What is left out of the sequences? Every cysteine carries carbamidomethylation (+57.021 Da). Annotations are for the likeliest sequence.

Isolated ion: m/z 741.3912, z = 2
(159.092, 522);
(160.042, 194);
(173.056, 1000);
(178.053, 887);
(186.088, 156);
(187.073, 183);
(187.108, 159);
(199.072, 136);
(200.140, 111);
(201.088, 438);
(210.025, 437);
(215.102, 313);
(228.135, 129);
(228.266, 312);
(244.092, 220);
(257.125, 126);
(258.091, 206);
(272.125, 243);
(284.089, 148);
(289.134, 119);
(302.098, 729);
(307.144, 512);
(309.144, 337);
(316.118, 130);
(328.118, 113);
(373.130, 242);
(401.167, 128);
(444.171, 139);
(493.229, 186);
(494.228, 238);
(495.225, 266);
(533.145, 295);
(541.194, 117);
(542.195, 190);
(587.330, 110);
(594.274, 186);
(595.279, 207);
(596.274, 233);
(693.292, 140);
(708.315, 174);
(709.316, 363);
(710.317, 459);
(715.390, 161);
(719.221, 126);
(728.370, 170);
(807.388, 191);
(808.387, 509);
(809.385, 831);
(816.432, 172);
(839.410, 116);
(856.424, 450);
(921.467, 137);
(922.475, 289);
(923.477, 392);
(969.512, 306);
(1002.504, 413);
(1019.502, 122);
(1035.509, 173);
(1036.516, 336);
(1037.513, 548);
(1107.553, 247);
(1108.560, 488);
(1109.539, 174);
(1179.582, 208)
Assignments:
728.370	y6+
856.424	y7+
969.512	y8+
839.410	y7-NH3+
Call: GVENLIQVENPNR (prob. 90%)
Modified residues: none
Molecular formula: C62H104N20O22
Cleavages seen: 3 of 12
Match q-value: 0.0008
Order not fixed by the main ion series: G1-L5, V8-R13

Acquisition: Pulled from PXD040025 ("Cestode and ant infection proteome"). Species: Temnothorax nylanderi. The protein sample was treated with trypsin for digestion. The peptide ions were fragmented by HCD; the mass spectrometer was Q Exactive HF.